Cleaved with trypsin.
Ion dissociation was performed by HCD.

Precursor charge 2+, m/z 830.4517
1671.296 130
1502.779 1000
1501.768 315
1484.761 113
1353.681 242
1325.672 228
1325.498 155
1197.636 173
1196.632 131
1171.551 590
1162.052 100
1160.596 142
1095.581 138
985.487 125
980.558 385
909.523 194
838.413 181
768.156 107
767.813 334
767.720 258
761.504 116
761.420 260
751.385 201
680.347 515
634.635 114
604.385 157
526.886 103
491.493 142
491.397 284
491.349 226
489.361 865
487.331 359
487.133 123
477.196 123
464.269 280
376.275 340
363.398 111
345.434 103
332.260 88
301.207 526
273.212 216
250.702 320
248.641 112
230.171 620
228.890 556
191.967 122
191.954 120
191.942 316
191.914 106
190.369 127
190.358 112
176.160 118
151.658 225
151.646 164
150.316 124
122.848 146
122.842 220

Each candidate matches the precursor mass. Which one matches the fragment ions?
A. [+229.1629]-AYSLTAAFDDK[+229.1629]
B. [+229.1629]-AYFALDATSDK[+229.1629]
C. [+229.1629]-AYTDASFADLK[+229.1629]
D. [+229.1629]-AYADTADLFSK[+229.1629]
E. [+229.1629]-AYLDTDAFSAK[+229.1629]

The answer is C. For the b and y ions, the match counts are 5 for A, 5 for B, 14 for C, 7 for D and 5 for E.

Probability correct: 99%
Annotation:
y2	489.361
whole tag	230.171
b9	1171.551
b1	301.207
b4	680.347
y7	980.558
y1	376.275
b2	464.269
a1	273.212
b5	751.385
y6	909.523
b6	838.413
y9 13C	1197.636
y3	604.385
y8	1095.581
y9	1196.632
b7	985.487